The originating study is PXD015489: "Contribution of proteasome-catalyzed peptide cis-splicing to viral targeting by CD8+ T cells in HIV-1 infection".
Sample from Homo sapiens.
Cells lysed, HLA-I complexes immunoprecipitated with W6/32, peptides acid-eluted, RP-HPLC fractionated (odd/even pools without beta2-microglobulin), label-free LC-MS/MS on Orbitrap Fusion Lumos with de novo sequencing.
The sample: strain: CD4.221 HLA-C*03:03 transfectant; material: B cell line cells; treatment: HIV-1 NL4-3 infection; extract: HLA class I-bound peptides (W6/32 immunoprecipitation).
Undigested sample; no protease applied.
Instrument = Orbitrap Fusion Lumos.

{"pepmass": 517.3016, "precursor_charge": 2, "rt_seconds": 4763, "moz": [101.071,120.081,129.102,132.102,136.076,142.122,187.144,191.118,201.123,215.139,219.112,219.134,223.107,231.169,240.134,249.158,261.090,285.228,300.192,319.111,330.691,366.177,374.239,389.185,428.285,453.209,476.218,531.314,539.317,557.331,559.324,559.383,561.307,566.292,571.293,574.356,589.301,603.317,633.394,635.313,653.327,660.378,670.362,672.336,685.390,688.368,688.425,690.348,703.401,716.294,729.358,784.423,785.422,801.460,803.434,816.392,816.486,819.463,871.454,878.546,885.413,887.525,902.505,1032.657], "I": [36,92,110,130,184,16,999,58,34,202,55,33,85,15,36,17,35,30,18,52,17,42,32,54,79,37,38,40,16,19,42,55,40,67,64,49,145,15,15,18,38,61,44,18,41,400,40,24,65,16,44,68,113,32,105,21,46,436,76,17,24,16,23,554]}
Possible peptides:
1. TIMEKSLVL	high, 99%
Modifications: none | Calculated mass: 1032.5889 Da | Backbone bonds with an ion: 7 of 8 | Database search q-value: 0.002 | Species: Homo sapiens | Stretches of unproven order: T1-I2
Assigned peaks:
132.102  y1
187.144  a2
201.123  int(SL)
215.139  b2
231.169  y2
261.090  int(ME)
300.192  int(SLV)
389.185  int(MEK)
428.285  int(KSLV)
476.218  int(MEKS)
559.383  y5
603.317  b5
672.336  b6-H2O
688.425  y6
690.348  b6
785.422  b7-H2O
801.460  y7-H2O
803.434  b7
819.463  y7
902.505  b8